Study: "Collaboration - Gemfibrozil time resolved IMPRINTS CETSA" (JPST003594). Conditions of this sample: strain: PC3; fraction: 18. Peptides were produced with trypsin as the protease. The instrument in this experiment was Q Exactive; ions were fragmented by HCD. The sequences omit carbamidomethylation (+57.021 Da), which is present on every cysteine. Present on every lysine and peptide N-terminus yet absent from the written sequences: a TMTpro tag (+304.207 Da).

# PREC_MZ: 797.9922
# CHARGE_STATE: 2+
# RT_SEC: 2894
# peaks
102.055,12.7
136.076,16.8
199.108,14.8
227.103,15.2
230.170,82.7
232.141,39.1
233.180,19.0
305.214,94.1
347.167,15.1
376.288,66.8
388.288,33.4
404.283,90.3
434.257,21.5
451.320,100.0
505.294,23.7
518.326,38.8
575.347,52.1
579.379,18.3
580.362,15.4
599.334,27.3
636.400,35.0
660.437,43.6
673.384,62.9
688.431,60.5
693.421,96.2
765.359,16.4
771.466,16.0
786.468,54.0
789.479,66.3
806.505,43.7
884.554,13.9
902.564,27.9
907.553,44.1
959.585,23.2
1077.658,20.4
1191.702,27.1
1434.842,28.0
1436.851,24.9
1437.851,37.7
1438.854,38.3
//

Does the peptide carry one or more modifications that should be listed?
Negative.

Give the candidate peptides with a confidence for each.
- VNGLTLGGQK, probability 99%

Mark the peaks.
mz,ion
451.320,y1
693.421,y4
305.214,tag ion
404.283,b1
376.288,a1
789.479,b5
688.431,b4
575.347,b3
907.553,y6
806.505,y5
660.437,a4
518.326,b2
636.400,y3
902.564,b6
1191.702,y9
959.585,b7
1077.658,y8
579.379,y2
771.466,b5-H2O
884.554,b6-H2O

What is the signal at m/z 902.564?
m/z 902.564 is assigned as b6, that is, the first 6 residues (VNGLTL), charge 1+.

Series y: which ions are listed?
y1, y2, y3, y4, y5, y6, y8 and y9.

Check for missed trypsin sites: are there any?
No site was missed.

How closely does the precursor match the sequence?
Theoretical m/z 797.9922; mass error -0.1 ppm.